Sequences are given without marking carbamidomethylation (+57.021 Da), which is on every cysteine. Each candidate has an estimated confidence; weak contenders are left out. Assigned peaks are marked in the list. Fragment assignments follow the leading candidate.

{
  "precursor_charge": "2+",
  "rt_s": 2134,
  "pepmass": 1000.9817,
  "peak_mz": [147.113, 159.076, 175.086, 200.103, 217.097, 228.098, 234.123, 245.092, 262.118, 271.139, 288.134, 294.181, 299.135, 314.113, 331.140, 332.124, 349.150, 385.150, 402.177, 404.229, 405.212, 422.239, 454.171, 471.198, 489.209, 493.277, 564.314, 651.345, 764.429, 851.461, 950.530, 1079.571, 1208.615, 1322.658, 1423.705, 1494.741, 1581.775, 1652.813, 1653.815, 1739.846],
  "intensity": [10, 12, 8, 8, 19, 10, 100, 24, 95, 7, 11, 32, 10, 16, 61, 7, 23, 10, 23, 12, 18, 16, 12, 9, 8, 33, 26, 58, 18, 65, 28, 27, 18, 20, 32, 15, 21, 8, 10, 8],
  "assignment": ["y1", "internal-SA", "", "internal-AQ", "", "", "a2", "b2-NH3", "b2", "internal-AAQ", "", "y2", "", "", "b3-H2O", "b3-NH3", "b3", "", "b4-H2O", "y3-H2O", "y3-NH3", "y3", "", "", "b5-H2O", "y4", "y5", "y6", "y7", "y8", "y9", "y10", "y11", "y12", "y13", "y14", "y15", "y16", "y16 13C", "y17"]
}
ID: NFSASATNEEVSLSAAQFK
Confidence: high
Mods: none; Formula: C86H133N23O32; Calculated monoisotopic mass: 1999.9487 Da; Share of listed intensity explained: 89%; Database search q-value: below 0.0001; Residues whose order the peaks leave open: N1-F2

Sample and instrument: Sample species: Aliivibrio salmonicida LFI1238. Sample details: strain: LFI1238; medium: minimal medium with 1% beta-chitin as sole carbon source; time: mid-exponential phase. The proteins had been digested by trypsin. MS/MS on Q Exactive, fragmentation by HCD.